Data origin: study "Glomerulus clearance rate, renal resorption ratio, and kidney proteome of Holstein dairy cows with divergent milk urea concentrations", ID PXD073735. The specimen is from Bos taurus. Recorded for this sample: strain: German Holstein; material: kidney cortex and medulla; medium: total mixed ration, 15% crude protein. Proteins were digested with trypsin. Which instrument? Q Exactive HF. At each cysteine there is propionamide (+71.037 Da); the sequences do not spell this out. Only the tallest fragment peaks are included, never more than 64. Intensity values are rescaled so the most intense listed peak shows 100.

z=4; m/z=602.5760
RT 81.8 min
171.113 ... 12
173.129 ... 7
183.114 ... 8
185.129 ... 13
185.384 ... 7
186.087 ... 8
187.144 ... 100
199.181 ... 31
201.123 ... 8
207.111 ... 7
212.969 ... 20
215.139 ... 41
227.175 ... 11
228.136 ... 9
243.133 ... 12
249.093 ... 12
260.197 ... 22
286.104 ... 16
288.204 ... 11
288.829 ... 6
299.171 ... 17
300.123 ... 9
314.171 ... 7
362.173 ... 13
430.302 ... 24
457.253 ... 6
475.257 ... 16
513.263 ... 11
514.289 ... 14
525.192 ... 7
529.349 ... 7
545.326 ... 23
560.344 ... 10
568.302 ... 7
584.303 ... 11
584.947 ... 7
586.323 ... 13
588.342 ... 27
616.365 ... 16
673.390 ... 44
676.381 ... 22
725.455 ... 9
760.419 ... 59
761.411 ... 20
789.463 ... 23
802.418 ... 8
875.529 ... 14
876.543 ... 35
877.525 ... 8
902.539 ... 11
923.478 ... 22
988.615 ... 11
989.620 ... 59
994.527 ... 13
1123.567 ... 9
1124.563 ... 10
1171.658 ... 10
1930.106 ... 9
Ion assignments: 260.197 y2 | 187.144 y3^2+ | 430.302 y4 | 545.326 y5 | 616.365 y6 | 673.390 y7 | 760.419 y8 | 923.478 y9 | 994.527 y10 | 1123.567 y11 | 227.175 b2 | 475.257 b4 | 588.342 b5 | 802.418 y16-H2O^2+ | 457.253 b4-H2O | 199.181 a2 | 560.344 a5 | 171.113 internal GI | 173.129 internal SI-CO | 183.114 internal SI-H2O | 185.129 internal AI | 186.087 internal NA | 201.123 internal SI | 215.139 internal IT | 228.136 internal IN | 243.133 internal IE | 249.093 internal TM(ox) | 299.171 internal INA | 314.171 internal AIE | 362.173 internal ITM(ox) | 513.263 internal PTSIN | 584.303 internal PTSINA | 1124.563 y11 iso1
Top hit: IITM(ox)LPTSINAIEAYSGAN(deam)GILK, almost certain
Mods: oxidation on M4 and deamidation on N19
Intensity explained: 64%
Backbone bonds with an ion: 13 of 22
From protein: 3-hydroxyisobutyrate dehydrogenase, mitochondrial (HIBADH, Q2HJD7)
Taxon: Bos taurus
Observed mass: 2406.275 Da
Stretches of unproven order: T3-M4, P6-I12, L22-K23